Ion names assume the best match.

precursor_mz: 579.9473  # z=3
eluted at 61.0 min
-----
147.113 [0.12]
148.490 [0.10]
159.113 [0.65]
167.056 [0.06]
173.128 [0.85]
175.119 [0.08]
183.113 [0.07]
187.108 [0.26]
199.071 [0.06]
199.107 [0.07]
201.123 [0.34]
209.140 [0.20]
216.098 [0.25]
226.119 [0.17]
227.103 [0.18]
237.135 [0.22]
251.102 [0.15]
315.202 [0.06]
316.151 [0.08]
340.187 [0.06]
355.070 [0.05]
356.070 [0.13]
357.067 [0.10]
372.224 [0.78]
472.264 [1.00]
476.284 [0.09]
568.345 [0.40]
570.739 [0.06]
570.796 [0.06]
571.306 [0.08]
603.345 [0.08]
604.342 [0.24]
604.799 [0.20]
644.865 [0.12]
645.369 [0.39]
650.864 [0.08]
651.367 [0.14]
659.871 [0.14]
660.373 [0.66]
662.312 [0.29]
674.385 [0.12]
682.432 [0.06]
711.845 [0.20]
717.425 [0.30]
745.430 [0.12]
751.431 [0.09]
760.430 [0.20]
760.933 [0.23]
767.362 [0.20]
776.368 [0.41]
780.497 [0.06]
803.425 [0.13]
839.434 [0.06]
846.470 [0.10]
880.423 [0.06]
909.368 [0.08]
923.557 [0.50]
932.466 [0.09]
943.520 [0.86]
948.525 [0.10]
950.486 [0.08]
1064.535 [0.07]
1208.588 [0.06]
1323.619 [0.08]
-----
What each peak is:
147.113,y1
603.345,y6
674.385,y7
803.425,y8
950.486,y9
1064.535,y10
1208.588,y12
604.799,y12^2
1323.619,y13
662.312,y13^2
711.845,y14^2
776.368,y15^2
187.108,b2
316.151,b3
767.362,y15-H2O^2
159.113,a2
216.098,internal ASG
Candidate: SVEVDGSNFEASGPSKK
How sure: 99%
Formula: C73H116N20O29; Source protein: Interleukin enhancer-binding factor 3 (Ilf3, Q9Z1X4); Organism: Mus musculus; Peptide ends: one end was not made by the enzyme; Order taken from the database: S1-V2, G6-S7, S12-K16

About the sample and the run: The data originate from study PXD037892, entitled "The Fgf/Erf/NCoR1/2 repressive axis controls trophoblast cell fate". The sample was obtained from Mus musculus. Digest: trypsin. The data were collected using HCD fragmentation.